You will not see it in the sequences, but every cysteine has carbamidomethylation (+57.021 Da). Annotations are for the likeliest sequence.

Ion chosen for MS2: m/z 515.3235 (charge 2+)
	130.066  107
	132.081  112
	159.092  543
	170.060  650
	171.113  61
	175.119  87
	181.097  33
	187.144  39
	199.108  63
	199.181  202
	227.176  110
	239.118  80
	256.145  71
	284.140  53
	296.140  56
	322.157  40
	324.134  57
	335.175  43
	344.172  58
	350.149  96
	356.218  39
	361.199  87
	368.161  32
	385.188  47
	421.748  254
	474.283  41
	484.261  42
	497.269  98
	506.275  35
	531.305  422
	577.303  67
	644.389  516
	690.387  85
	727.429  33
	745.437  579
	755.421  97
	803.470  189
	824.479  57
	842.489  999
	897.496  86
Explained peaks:
m/z 335.175: y3 +MGK
m/z 577.303: y5 +EI
m/z 690.387: y6 +I
m/z 803.470: y7 +L
m/z 227.176: b2 +LL
m/z 199.181: a2
Best candidate: LLLIEIMGK
ID confidence: 90%
Chemical formula: C48H88N10O12S; Theoretical neutral mass: 1028.6304 Da; Mass error: +2.0 ppm; Backbone bonds with an ion: 4 of 8; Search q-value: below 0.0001; Observed mass: 1028.632 Da; Stretches of unproven order: E5-I6, M7-K9
Another precursor seems to contribute: WPTLGIWR (2+, m/z 514.79): y1 175.119, b2 284.140, y2 361.199, b3 385.188, y3 474.283, y4 531.305, y5 644.389, y6 745.437, y7 842.489

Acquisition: Biological source: Moorella thermoacetica ATCC 39073. Conditions of this sample: strain: ATCC 39073. The digestion used trypsin. Spectra were recorded on Orbitrap Fusion Lumos using HCD fragmentation.